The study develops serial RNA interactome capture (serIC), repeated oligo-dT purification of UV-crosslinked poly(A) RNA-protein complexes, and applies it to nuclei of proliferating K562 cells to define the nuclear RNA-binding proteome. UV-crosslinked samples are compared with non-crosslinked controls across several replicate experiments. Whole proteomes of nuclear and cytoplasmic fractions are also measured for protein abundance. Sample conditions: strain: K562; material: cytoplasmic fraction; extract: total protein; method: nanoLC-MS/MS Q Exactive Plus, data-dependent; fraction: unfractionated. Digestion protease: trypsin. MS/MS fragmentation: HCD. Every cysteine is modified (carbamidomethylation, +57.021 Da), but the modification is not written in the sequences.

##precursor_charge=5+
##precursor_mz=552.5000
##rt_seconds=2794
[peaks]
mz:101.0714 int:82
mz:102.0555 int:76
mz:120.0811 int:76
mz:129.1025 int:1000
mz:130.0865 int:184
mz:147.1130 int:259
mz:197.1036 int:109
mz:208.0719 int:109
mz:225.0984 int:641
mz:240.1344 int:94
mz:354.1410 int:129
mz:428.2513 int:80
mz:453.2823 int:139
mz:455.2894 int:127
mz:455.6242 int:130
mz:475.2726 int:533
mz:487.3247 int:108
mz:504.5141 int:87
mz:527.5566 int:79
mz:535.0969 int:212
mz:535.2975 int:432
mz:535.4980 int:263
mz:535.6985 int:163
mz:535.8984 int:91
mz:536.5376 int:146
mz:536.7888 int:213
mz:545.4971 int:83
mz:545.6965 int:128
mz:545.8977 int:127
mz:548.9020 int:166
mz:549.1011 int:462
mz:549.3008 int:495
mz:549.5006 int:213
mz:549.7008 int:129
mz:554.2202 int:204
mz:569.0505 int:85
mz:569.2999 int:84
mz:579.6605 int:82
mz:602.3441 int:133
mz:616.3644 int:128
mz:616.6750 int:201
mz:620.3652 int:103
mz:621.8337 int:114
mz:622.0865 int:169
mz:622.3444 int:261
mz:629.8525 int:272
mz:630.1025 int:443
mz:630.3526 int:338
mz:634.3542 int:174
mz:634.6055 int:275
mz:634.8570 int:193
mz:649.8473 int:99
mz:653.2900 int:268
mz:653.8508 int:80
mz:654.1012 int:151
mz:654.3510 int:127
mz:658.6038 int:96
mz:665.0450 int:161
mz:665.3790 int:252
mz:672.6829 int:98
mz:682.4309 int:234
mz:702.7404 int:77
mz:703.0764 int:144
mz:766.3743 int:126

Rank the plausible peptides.
1. SHEAEVLKQLAEKREHEKEVLQK | 90%

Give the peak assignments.
147.1130 -> y1 +K | 487.3247 -> y4 +VLQ | 616.3644 -> y5 +E | 475.2726 -> y11+++ | 579.6605 -> y14+++ +LAE | 622.3444 -> y15+++ +Q | 665.0450 -> y16+++ +K | 702.7404 -> y17+++ +L | 535.0969 -> y22^5 | 225.0984 -> b2 +SH | 354.1410 -> b3 +E | 554.2202 -> b5 +AE | 653.2900 -> b6 +V | 766.3743 -> b7 +L | 129.1025 -> y1-H2O | 130.0865 -> y1-NH3 | 428.2513 -> y7-H2O++ | 197.1036 -> a2 | 548.9020 -> p-H2O^5 | 549.1011 -> p-NH3^5 | 101.0714 -> imm(Q) | 102.0555 -> imm(E) | 535.2975 -> y22^5 isotope | 535.4980 -> y22^5 2nd isotope | 535.6985 -> y22^5 3rd isotope | 549.3008 -> p-NH3^5 isotope | 549.5006 -> p-NH3^5 2nd isotope | 549.7008 -> p-NH3^5 3rd isotope | 665.3790 -> y16+++ isotope | 703.0764 -> y17+++ isotope